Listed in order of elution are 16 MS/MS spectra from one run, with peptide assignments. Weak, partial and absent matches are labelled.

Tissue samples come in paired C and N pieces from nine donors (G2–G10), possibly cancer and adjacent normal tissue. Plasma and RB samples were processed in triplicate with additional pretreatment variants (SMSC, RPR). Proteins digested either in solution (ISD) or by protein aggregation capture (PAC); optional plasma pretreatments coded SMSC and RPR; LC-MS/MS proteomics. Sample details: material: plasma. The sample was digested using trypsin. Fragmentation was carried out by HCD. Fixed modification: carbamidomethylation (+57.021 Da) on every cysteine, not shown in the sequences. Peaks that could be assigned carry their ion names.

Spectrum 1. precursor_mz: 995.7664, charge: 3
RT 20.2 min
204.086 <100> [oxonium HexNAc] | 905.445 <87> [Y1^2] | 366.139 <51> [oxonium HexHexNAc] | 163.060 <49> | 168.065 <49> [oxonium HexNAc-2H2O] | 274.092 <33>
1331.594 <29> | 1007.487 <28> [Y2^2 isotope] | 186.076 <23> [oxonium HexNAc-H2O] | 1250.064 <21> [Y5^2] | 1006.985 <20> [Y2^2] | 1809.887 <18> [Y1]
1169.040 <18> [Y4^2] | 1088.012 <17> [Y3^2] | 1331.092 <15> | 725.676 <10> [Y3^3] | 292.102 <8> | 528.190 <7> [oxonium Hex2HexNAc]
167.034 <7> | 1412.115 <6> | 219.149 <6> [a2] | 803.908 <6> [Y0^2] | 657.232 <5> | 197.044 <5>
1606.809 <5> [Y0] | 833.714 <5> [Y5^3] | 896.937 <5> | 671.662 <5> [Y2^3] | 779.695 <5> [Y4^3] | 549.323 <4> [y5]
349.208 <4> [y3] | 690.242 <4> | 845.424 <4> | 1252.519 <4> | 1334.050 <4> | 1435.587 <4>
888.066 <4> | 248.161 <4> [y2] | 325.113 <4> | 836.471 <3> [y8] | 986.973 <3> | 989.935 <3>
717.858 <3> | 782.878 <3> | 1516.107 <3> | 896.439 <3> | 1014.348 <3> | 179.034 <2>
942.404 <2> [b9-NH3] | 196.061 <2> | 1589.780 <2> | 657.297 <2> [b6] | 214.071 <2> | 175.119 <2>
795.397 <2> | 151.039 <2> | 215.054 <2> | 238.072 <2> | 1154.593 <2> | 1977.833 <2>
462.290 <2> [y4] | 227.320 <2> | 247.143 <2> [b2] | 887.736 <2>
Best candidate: FVEGSHNSTVSLTTK with an N-glycan of about 1378 Da, composition not settled [0.90]

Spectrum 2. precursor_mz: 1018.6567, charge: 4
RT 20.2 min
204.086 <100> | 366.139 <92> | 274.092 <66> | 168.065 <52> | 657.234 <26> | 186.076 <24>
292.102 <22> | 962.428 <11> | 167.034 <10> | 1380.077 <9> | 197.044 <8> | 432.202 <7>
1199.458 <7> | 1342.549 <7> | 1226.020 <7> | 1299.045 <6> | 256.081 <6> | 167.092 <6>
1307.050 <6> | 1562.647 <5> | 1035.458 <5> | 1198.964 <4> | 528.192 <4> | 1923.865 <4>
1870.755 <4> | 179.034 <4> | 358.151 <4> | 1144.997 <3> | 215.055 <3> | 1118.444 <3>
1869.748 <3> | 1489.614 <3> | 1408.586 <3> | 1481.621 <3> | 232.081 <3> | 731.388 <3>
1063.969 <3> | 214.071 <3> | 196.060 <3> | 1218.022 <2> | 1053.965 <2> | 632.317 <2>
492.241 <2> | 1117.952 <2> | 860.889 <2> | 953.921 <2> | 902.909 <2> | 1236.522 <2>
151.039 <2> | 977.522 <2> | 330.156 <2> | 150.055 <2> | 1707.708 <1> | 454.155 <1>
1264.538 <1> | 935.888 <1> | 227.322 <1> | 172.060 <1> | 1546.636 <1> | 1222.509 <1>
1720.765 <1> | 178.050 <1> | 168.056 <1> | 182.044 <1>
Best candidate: no confident match

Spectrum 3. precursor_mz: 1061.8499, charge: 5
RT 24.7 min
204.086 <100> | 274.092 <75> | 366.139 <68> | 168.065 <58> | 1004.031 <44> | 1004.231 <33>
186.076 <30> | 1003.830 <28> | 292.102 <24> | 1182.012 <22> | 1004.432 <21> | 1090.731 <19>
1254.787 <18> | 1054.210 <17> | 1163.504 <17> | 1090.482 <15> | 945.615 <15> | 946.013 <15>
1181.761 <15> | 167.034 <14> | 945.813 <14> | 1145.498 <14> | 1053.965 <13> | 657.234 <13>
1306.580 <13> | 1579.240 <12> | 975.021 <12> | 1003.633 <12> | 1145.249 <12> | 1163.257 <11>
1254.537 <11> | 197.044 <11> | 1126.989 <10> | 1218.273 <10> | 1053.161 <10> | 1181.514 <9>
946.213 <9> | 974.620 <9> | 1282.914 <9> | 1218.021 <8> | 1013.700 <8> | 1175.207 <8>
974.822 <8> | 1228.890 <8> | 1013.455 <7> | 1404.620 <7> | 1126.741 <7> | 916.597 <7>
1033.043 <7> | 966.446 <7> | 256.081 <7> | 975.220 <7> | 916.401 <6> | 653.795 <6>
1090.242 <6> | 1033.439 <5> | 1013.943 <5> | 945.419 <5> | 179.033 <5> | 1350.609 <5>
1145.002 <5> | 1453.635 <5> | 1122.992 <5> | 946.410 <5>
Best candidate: no reliable match

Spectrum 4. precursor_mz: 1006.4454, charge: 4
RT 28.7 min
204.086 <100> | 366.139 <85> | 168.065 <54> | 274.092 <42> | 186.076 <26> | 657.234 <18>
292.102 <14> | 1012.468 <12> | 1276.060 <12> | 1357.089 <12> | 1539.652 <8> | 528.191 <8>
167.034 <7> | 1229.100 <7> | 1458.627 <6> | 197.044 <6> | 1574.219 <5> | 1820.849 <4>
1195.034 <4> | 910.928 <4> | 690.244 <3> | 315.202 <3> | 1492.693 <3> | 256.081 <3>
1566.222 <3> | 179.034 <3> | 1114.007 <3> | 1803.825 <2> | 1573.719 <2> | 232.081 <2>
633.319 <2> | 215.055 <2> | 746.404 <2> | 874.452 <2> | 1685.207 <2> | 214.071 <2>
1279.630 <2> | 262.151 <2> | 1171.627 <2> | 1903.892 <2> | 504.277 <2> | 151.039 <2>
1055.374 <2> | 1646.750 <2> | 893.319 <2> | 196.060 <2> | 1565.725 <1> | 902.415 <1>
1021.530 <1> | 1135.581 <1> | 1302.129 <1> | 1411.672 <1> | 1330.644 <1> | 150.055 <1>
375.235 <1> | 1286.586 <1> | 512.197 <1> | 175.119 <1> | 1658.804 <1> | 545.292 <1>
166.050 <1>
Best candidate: unassigned

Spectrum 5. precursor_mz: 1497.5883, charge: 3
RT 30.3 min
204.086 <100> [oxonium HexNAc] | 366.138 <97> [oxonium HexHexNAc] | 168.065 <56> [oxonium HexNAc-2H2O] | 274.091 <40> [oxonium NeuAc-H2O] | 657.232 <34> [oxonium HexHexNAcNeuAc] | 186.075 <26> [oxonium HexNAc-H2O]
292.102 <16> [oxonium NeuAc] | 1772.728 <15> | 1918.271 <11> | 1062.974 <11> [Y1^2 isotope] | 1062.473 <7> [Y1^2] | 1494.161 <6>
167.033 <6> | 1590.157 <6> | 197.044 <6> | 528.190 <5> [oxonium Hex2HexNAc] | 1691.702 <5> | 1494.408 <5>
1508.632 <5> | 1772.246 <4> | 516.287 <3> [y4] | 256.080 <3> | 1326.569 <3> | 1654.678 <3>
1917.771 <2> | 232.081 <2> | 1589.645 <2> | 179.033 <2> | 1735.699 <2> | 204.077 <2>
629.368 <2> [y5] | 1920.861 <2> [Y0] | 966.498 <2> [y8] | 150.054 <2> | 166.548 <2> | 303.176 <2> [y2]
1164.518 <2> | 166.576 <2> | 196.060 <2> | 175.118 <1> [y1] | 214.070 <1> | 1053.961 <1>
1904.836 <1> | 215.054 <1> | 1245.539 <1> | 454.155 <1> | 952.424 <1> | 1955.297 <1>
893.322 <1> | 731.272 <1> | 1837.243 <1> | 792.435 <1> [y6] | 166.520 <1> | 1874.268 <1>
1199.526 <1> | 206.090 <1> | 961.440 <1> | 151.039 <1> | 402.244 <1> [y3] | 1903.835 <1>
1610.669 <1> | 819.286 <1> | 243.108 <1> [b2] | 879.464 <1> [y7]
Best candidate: QNQCFYNSSYLNVQR, carrying an N-glycan of composition HexNAc5Hex6NeuAc2 (+2569.905 Da) at an undetermined site [0.90]

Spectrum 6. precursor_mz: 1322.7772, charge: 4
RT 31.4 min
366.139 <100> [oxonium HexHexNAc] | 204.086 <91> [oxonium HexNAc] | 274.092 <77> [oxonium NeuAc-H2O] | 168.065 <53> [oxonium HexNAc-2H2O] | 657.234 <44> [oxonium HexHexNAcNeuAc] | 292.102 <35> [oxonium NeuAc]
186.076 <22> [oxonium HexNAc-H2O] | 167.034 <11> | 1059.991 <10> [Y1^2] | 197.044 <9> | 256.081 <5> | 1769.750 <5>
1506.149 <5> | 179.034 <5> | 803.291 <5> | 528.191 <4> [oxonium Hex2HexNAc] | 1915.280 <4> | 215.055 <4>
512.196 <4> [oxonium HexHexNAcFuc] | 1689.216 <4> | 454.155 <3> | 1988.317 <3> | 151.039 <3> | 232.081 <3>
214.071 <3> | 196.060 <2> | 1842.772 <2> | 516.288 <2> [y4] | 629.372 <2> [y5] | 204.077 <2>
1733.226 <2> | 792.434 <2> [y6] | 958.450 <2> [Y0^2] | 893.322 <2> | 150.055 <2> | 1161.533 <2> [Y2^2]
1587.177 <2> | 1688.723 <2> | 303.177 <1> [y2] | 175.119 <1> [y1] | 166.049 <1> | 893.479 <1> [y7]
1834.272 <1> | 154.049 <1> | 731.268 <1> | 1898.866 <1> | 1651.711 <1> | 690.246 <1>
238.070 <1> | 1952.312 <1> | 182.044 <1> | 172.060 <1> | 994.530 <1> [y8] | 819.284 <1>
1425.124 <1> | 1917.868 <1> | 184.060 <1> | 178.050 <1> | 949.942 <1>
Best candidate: QDQCIYN[+3372.1902]TTYLNVQR [0.90]

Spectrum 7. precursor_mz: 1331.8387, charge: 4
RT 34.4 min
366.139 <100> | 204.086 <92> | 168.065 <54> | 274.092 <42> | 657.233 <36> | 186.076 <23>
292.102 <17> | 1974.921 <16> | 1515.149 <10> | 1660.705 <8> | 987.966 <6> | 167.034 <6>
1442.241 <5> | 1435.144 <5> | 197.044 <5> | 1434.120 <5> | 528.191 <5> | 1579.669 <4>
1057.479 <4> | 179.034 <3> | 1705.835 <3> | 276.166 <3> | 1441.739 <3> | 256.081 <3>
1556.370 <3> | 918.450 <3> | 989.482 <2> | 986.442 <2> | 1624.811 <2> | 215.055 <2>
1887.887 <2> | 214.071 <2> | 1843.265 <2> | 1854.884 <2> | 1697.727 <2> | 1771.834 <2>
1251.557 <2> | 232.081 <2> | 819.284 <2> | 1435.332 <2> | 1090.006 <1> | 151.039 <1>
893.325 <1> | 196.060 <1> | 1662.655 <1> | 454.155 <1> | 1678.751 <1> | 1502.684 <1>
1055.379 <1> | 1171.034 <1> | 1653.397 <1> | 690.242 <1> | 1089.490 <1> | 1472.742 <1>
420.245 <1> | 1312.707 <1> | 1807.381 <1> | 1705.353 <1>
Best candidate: unknown

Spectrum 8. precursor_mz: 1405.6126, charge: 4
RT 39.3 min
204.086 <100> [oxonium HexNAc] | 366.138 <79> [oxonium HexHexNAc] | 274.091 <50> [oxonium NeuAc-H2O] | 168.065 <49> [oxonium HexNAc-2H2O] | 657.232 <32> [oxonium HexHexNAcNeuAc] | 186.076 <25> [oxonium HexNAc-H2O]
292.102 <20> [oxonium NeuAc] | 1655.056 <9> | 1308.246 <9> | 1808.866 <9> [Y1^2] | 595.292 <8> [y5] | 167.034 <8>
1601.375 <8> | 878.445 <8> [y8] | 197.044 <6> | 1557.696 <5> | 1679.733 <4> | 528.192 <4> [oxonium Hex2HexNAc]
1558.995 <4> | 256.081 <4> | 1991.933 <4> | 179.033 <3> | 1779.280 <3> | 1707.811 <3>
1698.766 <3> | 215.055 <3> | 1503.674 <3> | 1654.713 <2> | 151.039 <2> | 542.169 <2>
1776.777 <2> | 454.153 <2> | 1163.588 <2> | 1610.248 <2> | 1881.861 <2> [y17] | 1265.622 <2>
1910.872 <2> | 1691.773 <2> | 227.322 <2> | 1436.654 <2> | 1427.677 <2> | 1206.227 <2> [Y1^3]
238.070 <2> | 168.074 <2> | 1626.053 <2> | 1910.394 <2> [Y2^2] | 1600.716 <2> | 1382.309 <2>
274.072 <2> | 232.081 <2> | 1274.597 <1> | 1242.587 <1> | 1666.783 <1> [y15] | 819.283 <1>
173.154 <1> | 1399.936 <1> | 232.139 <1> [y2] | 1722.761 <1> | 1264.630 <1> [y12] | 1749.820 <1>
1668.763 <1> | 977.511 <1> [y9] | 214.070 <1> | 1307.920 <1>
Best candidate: SLGNVNFTVSAEALESQELCGTEVPSVPEHGR plus an N-glycan near 2206 Da; its composition is open [0.90]

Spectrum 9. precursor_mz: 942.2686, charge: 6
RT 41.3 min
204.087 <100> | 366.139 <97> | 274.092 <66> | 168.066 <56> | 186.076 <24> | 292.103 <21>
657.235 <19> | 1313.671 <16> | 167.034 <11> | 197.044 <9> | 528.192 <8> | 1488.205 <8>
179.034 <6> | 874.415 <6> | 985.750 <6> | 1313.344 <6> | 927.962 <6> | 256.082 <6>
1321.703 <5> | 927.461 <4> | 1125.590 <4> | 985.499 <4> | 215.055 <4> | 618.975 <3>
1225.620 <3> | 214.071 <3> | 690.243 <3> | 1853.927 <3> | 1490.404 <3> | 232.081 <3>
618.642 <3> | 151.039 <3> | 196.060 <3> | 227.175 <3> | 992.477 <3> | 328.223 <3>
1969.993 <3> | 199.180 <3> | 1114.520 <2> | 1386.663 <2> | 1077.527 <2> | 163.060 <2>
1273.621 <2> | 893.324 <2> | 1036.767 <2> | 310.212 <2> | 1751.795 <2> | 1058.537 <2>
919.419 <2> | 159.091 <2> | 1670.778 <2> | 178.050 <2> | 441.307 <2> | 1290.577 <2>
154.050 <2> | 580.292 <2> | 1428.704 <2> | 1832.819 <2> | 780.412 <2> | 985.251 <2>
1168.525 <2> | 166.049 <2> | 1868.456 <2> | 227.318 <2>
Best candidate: no peptide assigned

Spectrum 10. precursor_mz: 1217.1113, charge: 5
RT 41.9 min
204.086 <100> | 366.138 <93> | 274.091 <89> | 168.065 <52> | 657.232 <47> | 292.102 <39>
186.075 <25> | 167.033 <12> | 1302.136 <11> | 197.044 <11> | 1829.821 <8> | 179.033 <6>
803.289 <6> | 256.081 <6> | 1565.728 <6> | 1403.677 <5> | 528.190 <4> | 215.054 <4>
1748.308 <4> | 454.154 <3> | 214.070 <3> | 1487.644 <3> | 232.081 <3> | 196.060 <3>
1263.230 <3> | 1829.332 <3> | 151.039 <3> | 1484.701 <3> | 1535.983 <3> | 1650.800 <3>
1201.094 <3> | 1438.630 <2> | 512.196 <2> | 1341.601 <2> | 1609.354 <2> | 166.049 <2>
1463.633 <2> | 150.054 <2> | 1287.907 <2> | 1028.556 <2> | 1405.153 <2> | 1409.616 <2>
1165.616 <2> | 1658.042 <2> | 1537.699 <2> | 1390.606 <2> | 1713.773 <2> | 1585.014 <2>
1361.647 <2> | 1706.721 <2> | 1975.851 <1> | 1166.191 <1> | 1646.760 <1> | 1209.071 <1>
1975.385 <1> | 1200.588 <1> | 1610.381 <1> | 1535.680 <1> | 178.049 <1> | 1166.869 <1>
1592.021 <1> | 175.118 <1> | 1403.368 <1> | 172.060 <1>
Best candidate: unknown

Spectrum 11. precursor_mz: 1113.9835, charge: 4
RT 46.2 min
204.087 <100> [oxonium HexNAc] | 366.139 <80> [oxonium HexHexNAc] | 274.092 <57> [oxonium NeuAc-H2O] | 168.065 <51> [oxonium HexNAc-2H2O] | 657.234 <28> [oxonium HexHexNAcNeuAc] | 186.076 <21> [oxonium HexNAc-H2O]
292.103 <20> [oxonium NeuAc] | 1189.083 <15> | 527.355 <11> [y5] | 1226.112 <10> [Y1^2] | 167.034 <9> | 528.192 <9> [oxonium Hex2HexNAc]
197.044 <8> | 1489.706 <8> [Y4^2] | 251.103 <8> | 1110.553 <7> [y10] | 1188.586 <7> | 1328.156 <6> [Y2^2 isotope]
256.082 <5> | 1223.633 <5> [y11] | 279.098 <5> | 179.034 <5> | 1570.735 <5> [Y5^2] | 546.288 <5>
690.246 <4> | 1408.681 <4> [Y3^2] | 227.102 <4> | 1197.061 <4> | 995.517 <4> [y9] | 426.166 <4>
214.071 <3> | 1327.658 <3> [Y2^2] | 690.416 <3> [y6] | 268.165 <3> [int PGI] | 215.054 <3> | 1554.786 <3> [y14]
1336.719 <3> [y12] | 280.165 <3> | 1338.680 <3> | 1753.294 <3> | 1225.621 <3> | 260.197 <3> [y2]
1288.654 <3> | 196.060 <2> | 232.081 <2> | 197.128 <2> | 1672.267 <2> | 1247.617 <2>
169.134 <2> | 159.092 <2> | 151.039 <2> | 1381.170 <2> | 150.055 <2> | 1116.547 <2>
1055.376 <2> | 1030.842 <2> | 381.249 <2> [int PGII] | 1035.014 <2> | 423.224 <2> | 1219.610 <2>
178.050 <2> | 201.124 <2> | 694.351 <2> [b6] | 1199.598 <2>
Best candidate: AFITN[+2204.7724]FSMIIDGM[+15.9949]TYPGIIK [0.90]

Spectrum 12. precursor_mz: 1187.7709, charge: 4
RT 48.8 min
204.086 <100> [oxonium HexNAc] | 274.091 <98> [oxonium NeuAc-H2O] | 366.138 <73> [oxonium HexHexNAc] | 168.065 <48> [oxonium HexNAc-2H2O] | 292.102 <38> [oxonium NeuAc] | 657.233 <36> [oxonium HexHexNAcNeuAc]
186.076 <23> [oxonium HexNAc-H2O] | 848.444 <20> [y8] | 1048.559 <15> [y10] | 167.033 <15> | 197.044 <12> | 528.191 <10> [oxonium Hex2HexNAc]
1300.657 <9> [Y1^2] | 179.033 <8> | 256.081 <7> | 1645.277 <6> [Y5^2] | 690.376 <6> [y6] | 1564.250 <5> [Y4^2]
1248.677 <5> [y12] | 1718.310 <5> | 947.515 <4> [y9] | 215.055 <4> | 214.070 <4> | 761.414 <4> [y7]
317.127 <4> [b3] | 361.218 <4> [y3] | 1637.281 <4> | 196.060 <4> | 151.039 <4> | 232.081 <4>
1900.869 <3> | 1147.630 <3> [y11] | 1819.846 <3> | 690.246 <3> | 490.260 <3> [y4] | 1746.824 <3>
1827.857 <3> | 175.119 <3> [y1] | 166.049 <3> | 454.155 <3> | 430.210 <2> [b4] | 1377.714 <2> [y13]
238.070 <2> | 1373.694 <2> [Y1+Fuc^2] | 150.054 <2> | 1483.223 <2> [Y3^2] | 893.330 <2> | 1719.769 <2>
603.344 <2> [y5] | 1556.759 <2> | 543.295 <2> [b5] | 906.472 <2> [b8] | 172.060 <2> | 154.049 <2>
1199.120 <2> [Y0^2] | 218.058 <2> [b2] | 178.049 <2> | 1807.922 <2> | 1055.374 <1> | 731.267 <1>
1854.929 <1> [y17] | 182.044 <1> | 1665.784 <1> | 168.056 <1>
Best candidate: GCVLLSYLN[+2350.8304]ETVTVSASLESVR [0.90]

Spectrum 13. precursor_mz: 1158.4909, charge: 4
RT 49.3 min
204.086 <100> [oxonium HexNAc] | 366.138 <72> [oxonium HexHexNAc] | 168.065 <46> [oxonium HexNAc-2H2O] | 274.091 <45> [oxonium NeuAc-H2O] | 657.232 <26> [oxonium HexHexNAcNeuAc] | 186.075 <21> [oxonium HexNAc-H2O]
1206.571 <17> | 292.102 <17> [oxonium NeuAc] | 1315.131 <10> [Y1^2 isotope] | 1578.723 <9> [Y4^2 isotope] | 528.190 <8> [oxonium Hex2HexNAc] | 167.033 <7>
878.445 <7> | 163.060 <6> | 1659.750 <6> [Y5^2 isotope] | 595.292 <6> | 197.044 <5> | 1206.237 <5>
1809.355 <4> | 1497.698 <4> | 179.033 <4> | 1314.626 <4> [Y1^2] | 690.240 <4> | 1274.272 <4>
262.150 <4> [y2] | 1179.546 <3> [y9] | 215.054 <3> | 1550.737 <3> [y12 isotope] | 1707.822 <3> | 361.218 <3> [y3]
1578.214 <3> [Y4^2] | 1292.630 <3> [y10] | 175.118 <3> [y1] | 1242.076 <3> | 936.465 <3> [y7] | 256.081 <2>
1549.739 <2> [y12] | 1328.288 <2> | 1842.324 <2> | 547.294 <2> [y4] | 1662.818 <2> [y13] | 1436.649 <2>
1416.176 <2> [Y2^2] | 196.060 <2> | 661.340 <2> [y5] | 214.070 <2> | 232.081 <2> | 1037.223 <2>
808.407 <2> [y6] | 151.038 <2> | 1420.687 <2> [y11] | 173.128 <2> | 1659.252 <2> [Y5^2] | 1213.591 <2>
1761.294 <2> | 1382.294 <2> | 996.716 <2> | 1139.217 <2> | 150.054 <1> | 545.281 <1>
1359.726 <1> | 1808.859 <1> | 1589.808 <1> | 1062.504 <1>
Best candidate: M[+15.9949]LN[+2204.7724]TSSLLEQLNEQFNWVSR selected as M+1 [0.90]

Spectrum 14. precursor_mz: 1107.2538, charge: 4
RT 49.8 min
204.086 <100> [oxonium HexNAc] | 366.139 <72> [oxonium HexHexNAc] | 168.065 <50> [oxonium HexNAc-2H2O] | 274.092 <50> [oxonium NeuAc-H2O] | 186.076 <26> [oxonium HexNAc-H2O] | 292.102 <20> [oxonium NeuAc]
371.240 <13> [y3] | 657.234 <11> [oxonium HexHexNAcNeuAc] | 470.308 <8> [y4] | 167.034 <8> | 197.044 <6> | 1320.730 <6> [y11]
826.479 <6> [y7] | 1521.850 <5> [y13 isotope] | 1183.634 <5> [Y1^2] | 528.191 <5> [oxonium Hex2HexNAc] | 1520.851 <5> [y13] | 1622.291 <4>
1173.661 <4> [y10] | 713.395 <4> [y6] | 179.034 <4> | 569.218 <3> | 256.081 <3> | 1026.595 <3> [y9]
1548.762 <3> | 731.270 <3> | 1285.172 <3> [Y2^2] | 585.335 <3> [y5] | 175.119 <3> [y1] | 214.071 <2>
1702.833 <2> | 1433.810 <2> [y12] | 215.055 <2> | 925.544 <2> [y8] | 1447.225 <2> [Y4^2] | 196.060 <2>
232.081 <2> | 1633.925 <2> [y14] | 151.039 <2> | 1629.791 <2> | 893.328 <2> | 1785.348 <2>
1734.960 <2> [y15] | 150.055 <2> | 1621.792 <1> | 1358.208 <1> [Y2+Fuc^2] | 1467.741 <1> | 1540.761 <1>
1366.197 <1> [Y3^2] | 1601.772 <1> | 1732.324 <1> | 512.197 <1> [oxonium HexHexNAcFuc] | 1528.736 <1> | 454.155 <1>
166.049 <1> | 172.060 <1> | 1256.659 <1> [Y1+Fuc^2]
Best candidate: VSN[+2262.8143]QTLSLFFTVLQDVPVR [0.90]

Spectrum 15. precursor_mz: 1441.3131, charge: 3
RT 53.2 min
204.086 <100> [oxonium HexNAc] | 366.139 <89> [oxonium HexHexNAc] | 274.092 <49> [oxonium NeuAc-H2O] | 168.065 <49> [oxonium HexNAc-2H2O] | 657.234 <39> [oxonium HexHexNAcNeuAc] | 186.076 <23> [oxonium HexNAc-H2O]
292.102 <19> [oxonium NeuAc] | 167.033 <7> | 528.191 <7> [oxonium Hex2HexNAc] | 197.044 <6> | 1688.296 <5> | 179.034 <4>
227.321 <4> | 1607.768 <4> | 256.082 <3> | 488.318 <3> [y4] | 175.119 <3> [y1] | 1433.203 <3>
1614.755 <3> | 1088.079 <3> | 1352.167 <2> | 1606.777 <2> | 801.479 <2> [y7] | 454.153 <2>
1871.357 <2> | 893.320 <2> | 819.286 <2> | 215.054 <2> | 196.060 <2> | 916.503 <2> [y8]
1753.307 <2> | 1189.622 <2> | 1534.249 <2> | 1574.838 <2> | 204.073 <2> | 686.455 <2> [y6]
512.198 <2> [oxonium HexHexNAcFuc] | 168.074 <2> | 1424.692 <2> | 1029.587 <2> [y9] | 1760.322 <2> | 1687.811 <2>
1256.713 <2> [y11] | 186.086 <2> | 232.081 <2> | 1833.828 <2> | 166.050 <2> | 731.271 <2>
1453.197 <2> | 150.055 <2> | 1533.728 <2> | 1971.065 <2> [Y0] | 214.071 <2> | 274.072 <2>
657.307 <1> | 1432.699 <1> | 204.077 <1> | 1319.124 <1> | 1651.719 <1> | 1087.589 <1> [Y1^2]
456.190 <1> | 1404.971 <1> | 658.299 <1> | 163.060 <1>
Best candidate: AVN[+2350.8304]ITSENLIDDVVSLIR [0.90]

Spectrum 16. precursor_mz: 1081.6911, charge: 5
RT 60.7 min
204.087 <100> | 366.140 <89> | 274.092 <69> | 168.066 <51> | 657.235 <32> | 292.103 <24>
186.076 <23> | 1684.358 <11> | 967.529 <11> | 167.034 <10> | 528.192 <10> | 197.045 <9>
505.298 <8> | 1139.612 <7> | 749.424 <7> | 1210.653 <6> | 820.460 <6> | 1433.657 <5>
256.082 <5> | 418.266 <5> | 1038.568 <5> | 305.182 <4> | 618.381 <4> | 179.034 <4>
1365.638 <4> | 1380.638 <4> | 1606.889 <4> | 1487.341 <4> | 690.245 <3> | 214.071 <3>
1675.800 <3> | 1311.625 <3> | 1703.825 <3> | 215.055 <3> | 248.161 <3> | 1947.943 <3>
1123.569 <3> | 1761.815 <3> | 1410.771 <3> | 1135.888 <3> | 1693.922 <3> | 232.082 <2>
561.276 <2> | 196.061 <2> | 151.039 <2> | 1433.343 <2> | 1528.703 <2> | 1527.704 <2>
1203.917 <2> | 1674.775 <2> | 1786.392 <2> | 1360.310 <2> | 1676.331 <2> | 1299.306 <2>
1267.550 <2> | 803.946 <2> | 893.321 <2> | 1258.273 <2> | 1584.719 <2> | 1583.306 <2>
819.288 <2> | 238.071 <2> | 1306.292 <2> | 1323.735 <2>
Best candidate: unassigned